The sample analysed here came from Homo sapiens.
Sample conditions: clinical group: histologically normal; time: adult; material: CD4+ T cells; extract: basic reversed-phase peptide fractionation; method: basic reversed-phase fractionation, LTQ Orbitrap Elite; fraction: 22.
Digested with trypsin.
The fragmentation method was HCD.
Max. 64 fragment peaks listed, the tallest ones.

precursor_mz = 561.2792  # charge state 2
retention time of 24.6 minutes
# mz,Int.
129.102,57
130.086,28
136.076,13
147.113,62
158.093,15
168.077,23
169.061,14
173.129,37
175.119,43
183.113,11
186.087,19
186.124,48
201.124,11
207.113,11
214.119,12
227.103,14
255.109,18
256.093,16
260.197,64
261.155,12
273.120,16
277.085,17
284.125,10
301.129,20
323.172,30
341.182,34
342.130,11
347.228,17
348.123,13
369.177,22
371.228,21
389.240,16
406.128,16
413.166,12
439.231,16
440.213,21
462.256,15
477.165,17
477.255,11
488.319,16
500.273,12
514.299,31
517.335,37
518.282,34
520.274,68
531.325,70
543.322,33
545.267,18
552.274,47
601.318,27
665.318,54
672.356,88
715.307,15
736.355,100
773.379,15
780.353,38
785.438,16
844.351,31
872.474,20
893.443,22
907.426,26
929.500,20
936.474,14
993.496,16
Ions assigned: y1 (147.113); y2 (260.197); y3 (389.240); y4 (518.282); y5 (665.318); y6 (736.355); y8 (936.474); y9 (993.496); b2 (186.087); b3 (273.120); y1-H2O (129.102); y1-NH3 (130.086); y3-H2O (371.228); y4-H2O (500.273); y5-CH4SO (601.318); y6-CH4SO (672.356); y7-CH4SO (785.438); y8-CH4SO (872.474); y9-CH4SO (929.500); b2-H2O (168.077); b2-NH3 (169.061); b3-H2O (255.109); b3-NH3 (256.093); b4-NH3 (369.177); b5-H2O (439.231); b5-NH3 (440.213); b7-H2O (715.307); b8-H2O (844.351); a2 (158.093); precursor-H2O++ (552.274); int. SL-CO (173.129); int. SL-H2O (183.113); int. SL (201.124); int. M(+15.99)E (277.085); int. AM(+15.99)E (348.123); int. M(+15.99)EE (406.128); int. AM(+15.99)EE (477.165)
Peptide: QGSLAM(+15.99)EELK
Probability: 99%
Modifications: oxidation on M6
Chemical formula: C46H80N12O18S
Theoretical neutral mass: 1120.5434 Da
Intensity explained: 60%
Cleavages seen: 9 of 9
Source protein: Leukosialin (SPN, P16150)
Protein positions: 353-362
Taxon: Homo sapiens
Observed mass: 1120.544 Da
Residues whose order the peaks leave open: none